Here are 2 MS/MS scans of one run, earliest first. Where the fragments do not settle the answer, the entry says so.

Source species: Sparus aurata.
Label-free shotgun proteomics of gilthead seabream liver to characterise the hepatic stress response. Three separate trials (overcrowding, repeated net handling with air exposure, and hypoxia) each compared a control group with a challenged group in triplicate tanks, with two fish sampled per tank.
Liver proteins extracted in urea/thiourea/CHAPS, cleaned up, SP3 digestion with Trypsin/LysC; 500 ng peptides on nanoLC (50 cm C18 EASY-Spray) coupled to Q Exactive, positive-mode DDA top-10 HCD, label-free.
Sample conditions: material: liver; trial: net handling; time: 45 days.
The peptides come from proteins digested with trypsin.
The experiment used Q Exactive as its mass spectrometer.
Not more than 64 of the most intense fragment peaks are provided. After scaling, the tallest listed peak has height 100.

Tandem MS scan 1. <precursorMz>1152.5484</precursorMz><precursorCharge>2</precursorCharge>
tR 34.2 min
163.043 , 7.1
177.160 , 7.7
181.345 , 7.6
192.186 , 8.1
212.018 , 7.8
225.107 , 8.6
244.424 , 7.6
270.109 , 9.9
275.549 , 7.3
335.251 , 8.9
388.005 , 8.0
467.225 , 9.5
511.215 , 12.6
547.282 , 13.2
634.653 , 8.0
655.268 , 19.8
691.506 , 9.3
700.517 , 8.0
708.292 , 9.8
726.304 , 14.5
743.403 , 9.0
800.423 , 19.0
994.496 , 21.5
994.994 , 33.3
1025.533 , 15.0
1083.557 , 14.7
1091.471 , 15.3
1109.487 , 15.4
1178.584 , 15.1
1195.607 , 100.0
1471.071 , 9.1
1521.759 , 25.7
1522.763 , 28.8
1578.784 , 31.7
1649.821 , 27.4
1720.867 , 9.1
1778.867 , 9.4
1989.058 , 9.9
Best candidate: GDSGPP[Oxidation]GAAGPTGAP[Oxidation]GPQGPVGNTGAK (very low, 35%); alternatively none of these (medium, 65%)
Neutral mass: 2303.082 Da
Ion assignments:
547.28  y6
743.40  y8
800.42  y9
1025.53  y11
1195.61  y13
1521.76  y17
1578.78  y18
1649.82  y19
1720.87  y20
994.50  y23^2+
655.27  b8
726.30  b9
1109.49  b14
1178.58  y13-17
708.29  b9-18
1091.47  b14-18
467.23  internal-PP[Oxidation]GAAG
994.99  y23^2+ iso1
1522.76  y17 iso1

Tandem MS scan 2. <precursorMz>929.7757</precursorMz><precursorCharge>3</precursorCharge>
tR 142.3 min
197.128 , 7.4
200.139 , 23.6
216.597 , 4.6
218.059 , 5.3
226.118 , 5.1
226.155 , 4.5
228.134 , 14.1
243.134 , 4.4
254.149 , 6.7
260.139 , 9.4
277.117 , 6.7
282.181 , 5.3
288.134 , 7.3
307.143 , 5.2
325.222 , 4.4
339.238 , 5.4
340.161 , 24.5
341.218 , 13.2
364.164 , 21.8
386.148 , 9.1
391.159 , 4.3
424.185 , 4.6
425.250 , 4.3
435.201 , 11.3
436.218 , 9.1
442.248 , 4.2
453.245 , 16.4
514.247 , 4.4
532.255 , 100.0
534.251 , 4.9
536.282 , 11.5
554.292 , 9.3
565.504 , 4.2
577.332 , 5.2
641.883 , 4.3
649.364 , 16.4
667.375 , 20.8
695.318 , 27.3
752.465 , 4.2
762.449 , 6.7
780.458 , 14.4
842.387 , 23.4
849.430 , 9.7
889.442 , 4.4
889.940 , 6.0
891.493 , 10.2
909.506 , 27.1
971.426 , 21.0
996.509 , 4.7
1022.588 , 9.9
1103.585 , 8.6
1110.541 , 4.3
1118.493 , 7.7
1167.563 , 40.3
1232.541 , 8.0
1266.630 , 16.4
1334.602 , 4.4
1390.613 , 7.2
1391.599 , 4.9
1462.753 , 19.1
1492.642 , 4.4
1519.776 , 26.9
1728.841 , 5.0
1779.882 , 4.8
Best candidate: PGGQLTLLEIGC[Carbamidomethyl]GTGTNFEFYPAGC[Carbamidomethyl]K (high, 99%)
Chemical formula: C123H187N31O39S2
Theoretical neutral mass: 2786.3044 Da
Bonds covered: 17 of 25
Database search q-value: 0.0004
Neutral mass: 2786.305 Da
Ion assignments:
307.14  y2
364.16  y3
435.20  y4
532.26  y5
695.32  y6
842.39  y7
971.43  y8
1118.49  y9
1232.54  y10
1390.61  y12
340.16  b4
453.25  b5
554.29  b6
667.38  b7
780.46  b8
909.51  b9
1022.59  b10
436.22  b5-17
536.28  b6-18
649.36  b7-18
762.45  b8-18
891.49  b9-18
425.25  a5
752.47  a8
218.06  internal-GC[Carbamidomethyl]
226.12  internal-PAG
243.13  internal-LE
277.12  internal-FE
386.15  internal-PAGC[Carbamidomethyl]
391.16  internal-NFE
424.19  internal-FEF